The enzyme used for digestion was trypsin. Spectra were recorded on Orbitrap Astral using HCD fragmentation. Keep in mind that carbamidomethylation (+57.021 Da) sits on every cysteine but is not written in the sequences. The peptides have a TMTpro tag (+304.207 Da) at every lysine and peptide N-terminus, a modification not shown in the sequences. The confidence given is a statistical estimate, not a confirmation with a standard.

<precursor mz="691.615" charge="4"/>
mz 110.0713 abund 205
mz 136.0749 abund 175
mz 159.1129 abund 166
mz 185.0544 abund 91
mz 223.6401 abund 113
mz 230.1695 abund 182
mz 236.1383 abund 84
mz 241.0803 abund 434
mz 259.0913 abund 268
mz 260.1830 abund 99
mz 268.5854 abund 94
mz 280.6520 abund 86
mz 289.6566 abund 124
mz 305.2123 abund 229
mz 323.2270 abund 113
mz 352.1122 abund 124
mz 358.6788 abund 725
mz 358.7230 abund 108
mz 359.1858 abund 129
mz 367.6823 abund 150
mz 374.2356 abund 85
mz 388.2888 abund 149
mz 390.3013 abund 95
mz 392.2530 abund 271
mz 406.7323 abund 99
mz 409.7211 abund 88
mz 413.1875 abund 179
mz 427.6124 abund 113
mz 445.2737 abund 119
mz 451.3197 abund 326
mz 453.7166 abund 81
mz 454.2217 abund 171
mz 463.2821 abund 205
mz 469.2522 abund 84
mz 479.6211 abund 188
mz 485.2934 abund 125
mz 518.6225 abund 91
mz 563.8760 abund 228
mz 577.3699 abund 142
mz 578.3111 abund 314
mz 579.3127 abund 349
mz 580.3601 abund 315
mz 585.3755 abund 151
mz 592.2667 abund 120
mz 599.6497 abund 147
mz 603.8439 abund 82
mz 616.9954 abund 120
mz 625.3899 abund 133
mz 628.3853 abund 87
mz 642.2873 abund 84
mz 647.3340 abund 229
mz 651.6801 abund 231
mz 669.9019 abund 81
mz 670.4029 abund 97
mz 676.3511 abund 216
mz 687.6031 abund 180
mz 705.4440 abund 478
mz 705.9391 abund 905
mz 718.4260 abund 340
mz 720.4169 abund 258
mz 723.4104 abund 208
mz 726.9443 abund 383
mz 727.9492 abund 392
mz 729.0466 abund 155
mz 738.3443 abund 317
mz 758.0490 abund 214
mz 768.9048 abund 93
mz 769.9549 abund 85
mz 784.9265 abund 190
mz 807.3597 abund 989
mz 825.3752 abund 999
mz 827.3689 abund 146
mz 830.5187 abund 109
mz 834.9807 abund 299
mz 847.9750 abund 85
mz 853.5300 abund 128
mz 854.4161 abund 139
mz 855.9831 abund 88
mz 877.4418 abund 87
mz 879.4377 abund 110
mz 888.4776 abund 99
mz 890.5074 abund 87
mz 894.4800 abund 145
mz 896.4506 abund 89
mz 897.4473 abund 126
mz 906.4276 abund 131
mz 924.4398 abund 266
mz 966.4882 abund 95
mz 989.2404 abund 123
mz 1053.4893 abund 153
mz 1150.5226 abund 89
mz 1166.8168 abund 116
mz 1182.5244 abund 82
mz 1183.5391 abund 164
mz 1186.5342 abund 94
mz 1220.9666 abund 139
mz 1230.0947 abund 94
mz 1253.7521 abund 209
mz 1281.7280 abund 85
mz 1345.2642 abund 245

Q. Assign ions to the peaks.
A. 451.32 y1 +K; 580.36 y2 +E; 585.38 y4²⁺ +KR[Deamidated]; 726.94 y6²⁺ +PW; 855.98 y8²⁺ +EE; 392.25 b1 +S; 463.28 b2 +A; 578.31 b3 +D; 738.34 b4 +C; 825.38 b5 +S; 924.44 b6 +V; 1053.49 b7 +E; 1182.52 b8 +E; 720.42 y3-NH3; 669.90 y5-NH3²⁺; 718.43 y6-NH3²⁺; 445.27 b2-H2O; 807.36 b5-H2O; 906.43 b6-H2O; 896.45 a6; 305.21 whole tag; 670.40 y5-NH3²⁺+i

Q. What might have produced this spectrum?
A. SADCSVEEEPWKR[Deamidated]EK (high, 90%)

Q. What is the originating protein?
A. Excitatory amino acid transporter 2 (SLC1A2, P43004), residues 560 to 574.

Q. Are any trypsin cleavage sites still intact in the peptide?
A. The count is 1, after K12.